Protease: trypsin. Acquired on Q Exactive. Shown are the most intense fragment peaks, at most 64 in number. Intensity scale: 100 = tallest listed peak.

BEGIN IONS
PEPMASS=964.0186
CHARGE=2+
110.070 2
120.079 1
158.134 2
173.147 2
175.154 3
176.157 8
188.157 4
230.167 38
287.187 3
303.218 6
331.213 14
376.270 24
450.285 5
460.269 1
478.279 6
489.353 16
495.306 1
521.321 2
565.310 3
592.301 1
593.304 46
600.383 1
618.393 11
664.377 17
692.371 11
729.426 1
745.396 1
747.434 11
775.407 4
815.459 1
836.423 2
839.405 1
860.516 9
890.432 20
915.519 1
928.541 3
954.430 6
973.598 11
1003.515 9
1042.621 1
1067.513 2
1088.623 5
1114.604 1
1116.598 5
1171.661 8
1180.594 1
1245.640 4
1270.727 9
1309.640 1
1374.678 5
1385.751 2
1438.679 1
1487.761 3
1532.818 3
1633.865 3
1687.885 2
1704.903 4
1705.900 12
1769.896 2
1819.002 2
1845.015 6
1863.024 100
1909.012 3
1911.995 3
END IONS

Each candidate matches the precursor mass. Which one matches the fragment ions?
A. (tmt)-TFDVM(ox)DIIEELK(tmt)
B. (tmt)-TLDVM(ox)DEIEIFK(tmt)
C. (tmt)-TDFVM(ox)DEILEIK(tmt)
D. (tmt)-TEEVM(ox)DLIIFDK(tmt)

(tmt)-TFDVM(ox)DIIEELK(tmt), option A.

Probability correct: 90%
Fragment matches:
120.079 → imm. F
230.167 → tag ion
303.218 → a1
331.213 → b1
376.270 → y1
450.285 → a2
460.269 → b2-H2O
478.279 → b2
489.353 → y2
565.310 → a3
593.304 → b3
600.383 → y3-H2O
618.393 → y3
664.377 → a4
692.371 → b4
729.426 → y4-H2O
747.434 → y4
775.407 → b5-CH4SO
839.405 → b5
860.516 → y5
890.432 → b6-CH4SO
954.430 → b6
973.598 → y6
1003.515 → b7-CH4SO
1067.513 → b7
1088.623 → y7
1116.598 → b8-CH4SO
1171.661 → y8-CH4SO
1180.594 → b8
1245.640 → b9-CH4SO
1270.727 → y9-CH4SO
1309.640 → b9
1374.678 → b10-CH4SO
1385.751 → y10-CH4SO
1438.679 → b10
1487.761 → b11-CH4SO
1532.818 → y11-CH4SO